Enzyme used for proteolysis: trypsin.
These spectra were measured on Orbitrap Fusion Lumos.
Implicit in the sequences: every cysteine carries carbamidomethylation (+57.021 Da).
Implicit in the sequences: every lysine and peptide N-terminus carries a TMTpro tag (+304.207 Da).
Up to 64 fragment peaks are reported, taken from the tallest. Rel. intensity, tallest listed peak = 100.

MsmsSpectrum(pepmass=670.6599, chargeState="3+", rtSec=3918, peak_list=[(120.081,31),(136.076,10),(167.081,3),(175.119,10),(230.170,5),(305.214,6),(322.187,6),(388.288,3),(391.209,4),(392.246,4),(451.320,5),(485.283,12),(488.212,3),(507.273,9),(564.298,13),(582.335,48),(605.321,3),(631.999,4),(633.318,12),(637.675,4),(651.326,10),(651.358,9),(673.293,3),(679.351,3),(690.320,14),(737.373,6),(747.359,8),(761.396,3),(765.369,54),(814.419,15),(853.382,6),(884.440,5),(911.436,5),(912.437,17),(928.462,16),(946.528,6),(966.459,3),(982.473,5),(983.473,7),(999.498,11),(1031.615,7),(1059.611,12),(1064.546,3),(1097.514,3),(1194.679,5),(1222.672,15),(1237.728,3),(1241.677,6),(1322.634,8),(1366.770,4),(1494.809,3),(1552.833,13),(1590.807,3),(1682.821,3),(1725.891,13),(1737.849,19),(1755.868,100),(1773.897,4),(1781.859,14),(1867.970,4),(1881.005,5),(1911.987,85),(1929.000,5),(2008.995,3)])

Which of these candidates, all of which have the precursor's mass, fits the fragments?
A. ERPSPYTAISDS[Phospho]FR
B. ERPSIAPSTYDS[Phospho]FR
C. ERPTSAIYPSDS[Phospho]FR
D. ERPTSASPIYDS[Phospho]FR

Select C (ERPTSAIYPSDS[Phospho]FR).

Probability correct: 95%
Annotation:
  175.119 y_1 +R
  322.187 y_2 +F
  946.528 b_6
  1059.611 b_7 +I
  1222.672 b_8 +Y
  761.396 b_11(2+) +PSD
  391.209 y_3-H3PO4
  690.320 y_6-H3PO4
  853.382 y_7-H3PO4
  966.459 y_8-H3PO4
  1322.634 y_12-H3PO4
  651.358 b_9-H2O(2+)
  1590.807 b_12-H3PO4
  1031.615 a_7
  1194.679 a_8
  120.081 immonium F
  136.076 immonium Y
  305.214 whole tag